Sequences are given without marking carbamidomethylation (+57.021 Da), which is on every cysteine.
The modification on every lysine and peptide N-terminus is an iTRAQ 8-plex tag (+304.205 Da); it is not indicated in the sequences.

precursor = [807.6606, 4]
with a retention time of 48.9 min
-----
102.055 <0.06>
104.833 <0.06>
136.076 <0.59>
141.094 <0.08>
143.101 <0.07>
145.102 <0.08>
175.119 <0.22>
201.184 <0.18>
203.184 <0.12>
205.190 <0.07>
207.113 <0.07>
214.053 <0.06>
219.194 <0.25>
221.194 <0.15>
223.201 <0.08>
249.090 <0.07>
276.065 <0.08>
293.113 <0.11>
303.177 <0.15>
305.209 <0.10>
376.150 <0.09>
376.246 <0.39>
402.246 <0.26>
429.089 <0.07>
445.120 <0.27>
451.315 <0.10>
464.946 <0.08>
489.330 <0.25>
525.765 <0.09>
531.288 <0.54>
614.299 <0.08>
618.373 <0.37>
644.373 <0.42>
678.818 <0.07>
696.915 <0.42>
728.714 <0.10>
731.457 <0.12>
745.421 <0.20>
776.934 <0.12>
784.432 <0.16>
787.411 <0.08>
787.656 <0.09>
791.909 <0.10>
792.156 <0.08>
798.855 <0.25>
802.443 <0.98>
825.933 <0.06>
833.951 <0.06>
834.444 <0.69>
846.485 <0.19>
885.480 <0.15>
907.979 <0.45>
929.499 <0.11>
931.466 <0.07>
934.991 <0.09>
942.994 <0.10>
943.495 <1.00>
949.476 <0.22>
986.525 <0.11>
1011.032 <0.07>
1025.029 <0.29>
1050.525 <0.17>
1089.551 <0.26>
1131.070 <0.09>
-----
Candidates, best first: {"AIEIDNKCDFAYETM[Oxidation]GTIEVQR": "secure"}
Chemical formula: C125[13C]14H223N35[15N]2O46S2 | Calculated mass: 3226.6100 Da | Error: +1.0 ppm | Cleavages seen: 20 of 21 | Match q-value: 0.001 | Order not fixed by the main ion series: N6-K7
Ion assignments: 102.055 is imm E; 136.076 is imm Y; 175.119 is y1; 249.090 is int TM[Oxidation]; 276.065 is int CD; 293.113 is int YE; 303.177 is y2; 305.209 is intact tag; 376.246 is b1; 402.246 is y3; 489.330 is b2; 525.765 is y9^2; 531.288 is y4; 618.373 is b3; 644.373 is y5; 696.915 is b7^2; 731.457 is b4; 745.421 is y6; 776.934 is b8^2; 784.432 is y7-H2O; 802.443 is y7; 825.933 is b9-NH3^2; 834.444 is b9^2; 846.485 is b5; 885.480 is y8-CH4SO; 907.979 is b10^2; 931.466 is y8-H2O; 934.991 is b11-NH3^2; 943.495 is b11^2; 949.476 is y8; 986.525 is y9-CH4SO; 1025.029 is b12^2; 1050.525 is y9; 1089.551 is b13^2; 1131.070 is b14-H2O^2

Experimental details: The biological source of the sample is Rattus rattus. Recorded for this sample: material: INS-1E insulinoma cells; strain: INS-1E. Proteolysis: trypsin. Tandem mass spectra were obtained on LTQ Orbitrap Velos by means of HCD fragmentation.